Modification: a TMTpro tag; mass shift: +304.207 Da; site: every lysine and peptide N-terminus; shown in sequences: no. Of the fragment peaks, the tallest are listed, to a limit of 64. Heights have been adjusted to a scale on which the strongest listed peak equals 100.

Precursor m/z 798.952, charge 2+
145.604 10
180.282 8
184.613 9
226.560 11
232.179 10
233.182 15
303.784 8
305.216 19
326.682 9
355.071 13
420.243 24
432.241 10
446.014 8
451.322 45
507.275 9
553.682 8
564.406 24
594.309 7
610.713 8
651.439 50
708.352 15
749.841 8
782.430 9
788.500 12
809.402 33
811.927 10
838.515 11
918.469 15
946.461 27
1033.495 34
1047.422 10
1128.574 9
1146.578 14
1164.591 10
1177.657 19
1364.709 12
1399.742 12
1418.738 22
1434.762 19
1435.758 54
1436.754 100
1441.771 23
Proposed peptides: {"DSSNTHSLK": "99%"}
Chemical formula: C55[13C]14H115N15[15N]4O23
Calculated monoisotopic mass: 1595.8764 Da
Intensity explained: 45%
Backbone bonds with an ion: 8 of 8
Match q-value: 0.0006
Precursor neutral mass: 1595.889 Da
Peak identities: 305.216 whole tag, 420.243 b1+, 451.322 y1+, 507.275 b2+, 564.406 y2+, 594.309 b3+, 651.439 y3+, 708.352 b4+, 788.500 y4+, 809.402 b5+, 918.469 a6+, 946.461 b6+, 1033.495 b7+, 1128.574 b8-H2O+, 1146.578 b8+, 1177.657 y8+

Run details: Biological source: Mus musculus. The sample: run type: fraction series; material: hippocampus; fraction: 40. The digesting enzyme was trypsin. Instrument: Orbitrap Exploris 480 (fragmentation by HCD).